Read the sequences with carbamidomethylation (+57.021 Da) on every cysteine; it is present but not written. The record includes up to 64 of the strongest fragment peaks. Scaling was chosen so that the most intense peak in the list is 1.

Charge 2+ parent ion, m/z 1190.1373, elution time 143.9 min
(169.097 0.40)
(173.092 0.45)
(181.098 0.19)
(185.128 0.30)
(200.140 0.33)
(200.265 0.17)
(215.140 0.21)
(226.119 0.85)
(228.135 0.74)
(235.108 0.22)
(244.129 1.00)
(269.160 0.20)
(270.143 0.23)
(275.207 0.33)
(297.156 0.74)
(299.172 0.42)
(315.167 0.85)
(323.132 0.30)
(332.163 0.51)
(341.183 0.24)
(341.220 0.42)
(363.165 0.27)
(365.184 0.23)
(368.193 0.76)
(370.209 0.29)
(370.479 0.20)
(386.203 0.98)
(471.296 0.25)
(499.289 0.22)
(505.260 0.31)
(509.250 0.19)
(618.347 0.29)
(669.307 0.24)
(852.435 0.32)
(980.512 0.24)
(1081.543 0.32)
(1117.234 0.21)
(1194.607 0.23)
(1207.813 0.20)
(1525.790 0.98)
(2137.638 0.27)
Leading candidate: AATAAINIQPAYLTGAYAIDDKK, probability 99%
Modifications: none; Molecular formula: C107H171N27O34; Monoisotopic mass: 2378.2482 Da; Share of listed intensity explained: 81%; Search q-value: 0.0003; Observed mass: 2378.260 Da
Fragment annotation: 275.207 -> y2 | 505.260 -> y4 | 618.347 -> y5 | 852.435 -> y7 | 980.512 -> y9 | 1081.543 -> y10 | 1525.790 -> y14 | 244.129 -> b3 | 315.167 -> b4 | 386.203 -> b5 | 499.289 -> b6 | 226.119 -> b3-H2O | 297.156 -> b4-H2O | 368.193 -> b5-H2O | 471.296 -> a6 | 169.097 -> int. PA | 173.092 -> int. AT | 185.128 -> int. AI | 200.140 -> int. IN-CO | 215.140 -> int. LT | 228.135 -> int. IN | 235.108 -> int. AY | 299.172 -> int. AIN | 332.163 -> int. PAY | 341.220 -> int. INI | 363.165 -> int. GAYA | 370.209 -> int. AAIN

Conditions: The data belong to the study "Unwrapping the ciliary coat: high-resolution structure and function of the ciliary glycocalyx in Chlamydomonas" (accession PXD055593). Sampled organism(s): Chlamydomonas reinhardtii. The study characterises the ciliary glycocalyx of Chlamydomonas reinhardtii, whose main component is the mucin-like glycoprotein FMG1B, using cryo-EM, cryo-ET and proteomics, and compares wild type with fmg1b and fmg1a-fmg1b mutants. The runs deposited here are in-source CID LC-MS/MS analyses of isolated cilia from the wild-type strain, used to identify N-glycosites of FMG1B. Experimental condition: strain: M32; genotype: wild type; material: isolated cilia. Cleaved with trypsin. Data were collected with HCD fragmentation on Q Exactive HF.